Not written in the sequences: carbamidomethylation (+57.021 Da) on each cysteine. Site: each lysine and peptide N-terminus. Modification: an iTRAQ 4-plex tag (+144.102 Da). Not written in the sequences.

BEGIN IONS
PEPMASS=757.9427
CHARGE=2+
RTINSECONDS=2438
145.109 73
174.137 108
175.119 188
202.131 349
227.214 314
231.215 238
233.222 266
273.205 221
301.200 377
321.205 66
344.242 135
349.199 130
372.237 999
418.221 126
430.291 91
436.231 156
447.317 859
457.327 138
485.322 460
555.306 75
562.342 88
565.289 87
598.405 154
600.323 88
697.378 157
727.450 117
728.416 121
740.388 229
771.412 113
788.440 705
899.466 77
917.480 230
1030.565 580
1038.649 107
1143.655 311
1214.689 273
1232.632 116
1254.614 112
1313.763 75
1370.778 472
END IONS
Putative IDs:
1) GVAILEPEDKR 99%
Calculated monoisotopic mass: 1513.8708 Da
Precursor error: +0.0 ppm
Matched intensity: 70%
Bond coverage: 9 of 10
Precursor neutral mass: 1513.871 Da
Identified fragments:
| m/z | ion |
|---|---|
| 175.119 | y1 |
| 447.317 | y2 |
| 562.342 | y3 |
| 788.440 | y5 |
| 917.480 | y6 |
| 1030.565 | y7 |
| 1143.655 | y8 |
| 1214.689 | y9 |
| 1313.763 | y10 |
| 202.131 | b1 |
| 301.200 | b2 |
| 372.237 | b3 |
| 485.322 | b4 |
| 598.405 | b5 |
| 727.450 | b6 |
| 430.291 | y2-NH3 |
| 771.412 | y5-NH3 |
| 899.466 | y6-H2O |
| 174.137 | a1 |
| 273.205 | a2 |
| 344.242 | a3 |
| 457.327 | a4 |
| 145.109 | tag ion |

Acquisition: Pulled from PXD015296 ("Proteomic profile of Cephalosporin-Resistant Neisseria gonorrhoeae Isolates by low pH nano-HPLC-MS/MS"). Species of origin: Neisseria gonorrhoeae. Digestion was done with trypsin. MS used: Q Exactive.